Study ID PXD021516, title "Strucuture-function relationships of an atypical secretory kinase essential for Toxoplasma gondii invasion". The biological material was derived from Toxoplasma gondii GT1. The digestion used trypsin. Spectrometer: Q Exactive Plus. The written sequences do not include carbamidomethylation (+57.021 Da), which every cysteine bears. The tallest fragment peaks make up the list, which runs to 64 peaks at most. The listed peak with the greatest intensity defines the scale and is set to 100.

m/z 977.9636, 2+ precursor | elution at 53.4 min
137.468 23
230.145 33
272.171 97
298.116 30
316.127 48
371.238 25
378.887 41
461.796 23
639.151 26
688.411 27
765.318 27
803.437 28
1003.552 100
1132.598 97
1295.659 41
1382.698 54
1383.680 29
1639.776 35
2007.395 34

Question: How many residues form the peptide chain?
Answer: Number of residues: 16.

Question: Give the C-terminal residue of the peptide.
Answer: Arginine, written R.

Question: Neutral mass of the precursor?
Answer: The m/z less the proton mass (1.00728), all multiplied by 2, is 1953.913 Da.

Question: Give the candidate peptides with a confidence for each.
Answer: EWEQSYESLDAFVVPR
How sure: near certain

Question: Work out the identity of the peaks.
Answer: y9 1003.552, y10 1132.598, y2 272.171, y12 1382.698, b2 316.127, y11 1295.659, y14 1639.776, b2-H2O 298.116, y7 803.437, y6 688.411, y3 371.238

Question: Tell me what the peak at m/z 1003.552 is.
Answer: m/z 1003.552 is y9: the last 9 residues (SLDAFVVPR), charge 1+.

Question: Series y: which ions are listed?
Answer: y2, y3, y6, y7, y9, y10, y11, y12 and y14.

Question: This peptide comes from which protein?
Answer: V-type proton ATPase subunit C (TGGT1_315620, S7W1K5), residues 215 to 230.